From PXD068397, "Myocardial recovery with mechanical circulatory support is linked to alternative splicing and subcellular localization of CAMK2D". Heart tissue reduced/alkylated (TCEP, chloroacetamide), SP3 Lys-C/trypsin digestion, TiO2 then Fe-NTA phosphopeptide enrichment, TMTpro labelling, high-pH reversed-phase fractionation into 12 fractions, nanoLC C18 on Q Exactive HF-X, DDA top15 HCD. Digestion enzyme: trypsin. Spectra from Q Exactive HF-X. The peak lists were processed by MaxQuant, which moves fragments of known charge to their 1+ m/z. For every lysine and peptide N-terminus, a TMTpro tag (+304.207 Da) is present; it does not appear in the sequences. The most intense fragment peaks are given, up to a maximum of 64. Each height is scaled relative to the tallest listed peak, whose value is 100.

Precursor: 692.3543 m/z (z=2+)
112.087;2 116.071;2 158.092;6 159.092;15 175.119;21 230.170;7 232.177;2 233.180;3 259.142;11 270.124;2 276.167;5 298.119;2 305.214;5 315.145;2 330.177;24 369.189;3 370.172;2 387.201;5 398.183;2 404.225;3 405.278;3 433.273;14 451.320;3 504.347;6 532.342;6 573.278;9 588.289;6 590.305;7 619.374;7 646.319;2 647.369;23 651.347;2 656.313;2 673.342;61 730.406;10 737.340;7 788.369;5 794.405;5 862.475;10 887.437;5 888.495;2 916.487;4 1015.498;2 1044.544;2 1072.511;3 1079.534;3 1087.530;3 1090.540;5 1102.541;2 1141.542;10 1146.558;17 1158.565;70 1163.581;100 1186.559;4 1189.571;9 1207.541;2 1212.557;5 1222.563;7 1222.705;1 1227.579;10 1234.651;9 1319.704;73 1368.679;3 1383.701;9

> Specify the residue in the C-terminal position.
Arginine (R)

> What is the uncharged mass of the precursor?
The calculation (m/z − 1.00728) × 2 returns 1382.694 Da.

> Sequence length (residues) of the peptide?
Residues: 8.

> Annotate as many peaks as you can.
| m/z | ion |
|---|---|
| 175.119 | y1 |
| 276.167 | y2 |
| 404.225 | y3 |
| 590.305 | y4 |
| 737.340 | y5 |
| 433.273 | b1 |
| 532.342 | b2 |
| 647.369 | b3 |
| 794.405 | b4 |
| 158.092 | y1-NH3 |
| 259.142 | y2-NH3 |
| 387.201 | y3-NH3 |
| 573.278 | y4-NH3 |
| 673.342 | y5-CH4SO |
| 788.369 | y6-CH4SO |
| 887.437 | y7-CH4SO |
| 730.406 | b4-CH4SO |
| 916.487 | b5-CH4SO |
| 1044.544 | b6-CH4SO |
| 1090.540 | b6-H2O |
| 405.278 | a1 |
| 504.347 | a2 |
| 619.374 | a3 |
| 1383.701 | precursor |
| 112.087 | immonium R-NH3 |
| 159.092 | immonium W |
| 305.214 | tag ion |

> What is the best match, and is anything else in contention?
QVDM(ox)WQTR 99%

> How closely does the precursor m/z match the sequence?
Since the calculated m/z is 692.3541, the error works out to +0.2 ppm.

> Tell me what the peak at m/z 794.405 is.
Ion b4 is the peak at m/z 794.405: the first 4 residues (QVDM), charge 1+.